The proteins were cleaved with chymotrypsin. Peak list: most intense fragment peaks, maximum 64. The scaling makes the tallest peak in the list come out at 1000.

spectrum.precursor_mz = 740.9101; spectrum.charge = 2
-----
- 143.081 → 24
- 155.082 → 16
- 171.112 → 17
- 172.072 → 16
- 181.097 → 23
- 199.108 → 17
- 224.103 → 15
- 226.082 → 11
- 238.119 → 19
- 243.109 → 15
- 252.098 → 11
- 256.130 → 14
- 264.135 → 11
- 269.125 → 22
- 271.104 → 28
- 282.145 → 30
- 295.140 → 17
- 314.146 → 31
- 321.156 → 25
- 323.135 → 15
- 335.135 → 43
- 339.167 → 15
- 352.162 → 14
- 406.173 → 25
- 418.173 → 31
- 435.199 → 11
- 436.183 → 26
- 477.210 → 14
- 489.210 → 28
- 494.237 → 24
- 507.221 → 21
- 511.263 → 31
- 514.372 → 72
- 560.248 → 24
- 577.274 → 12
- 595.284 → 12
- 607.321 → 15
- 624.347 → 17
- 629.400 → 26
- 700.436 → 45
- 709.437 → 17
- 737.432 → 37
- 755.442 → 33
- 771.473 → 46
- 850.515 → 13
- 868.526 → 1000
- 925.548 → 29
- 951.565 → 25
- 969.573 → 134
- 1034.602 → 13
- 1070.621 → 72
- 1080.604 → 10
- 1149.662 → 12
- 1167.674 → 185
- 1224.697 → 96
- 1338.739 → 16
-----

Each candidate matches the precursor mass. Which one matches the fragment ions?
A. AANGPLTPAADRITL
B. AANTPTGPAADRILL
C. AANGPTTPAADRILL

AANGPTTPAADRILL, labeled C. Ion matches (b and y): 6 for A, 9 for B and 12 for C.

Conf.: 0.99
Assigned peaks: 868.526 -> y8 | 1167.674 -> y11 | 969.573 -> y9 | 1224.697 -> y12 | 1070.621 -> y10 | 514.372 -> y4 | 771.473 -> y7 | 700.436 -> y6 | 511.263 -> PAADR internal | 314.146 -> b4 | 629.400 -> y5 | 951.565 -> y9-H2O | 143.081 -> b2 | 494.237 -> b6-H2O | 181.097 -> PT-H2O internal | 269.125 -> NGP internal | 238.119 -> GPT-H2O internal | 199.108 -> PT internal | 624.347 -> PAADRI internal | 171.112 -> PT-CO internal | 172.072 -> NG internal | 1338.739 -> y13 | 155.082 -> GP internal | 243.109 -> ANG internal | 256.130 -> GPT internal | 850.515 -> y8-H2O | 595.284 -> b7-H2O | 1149.662 -> y11-H2O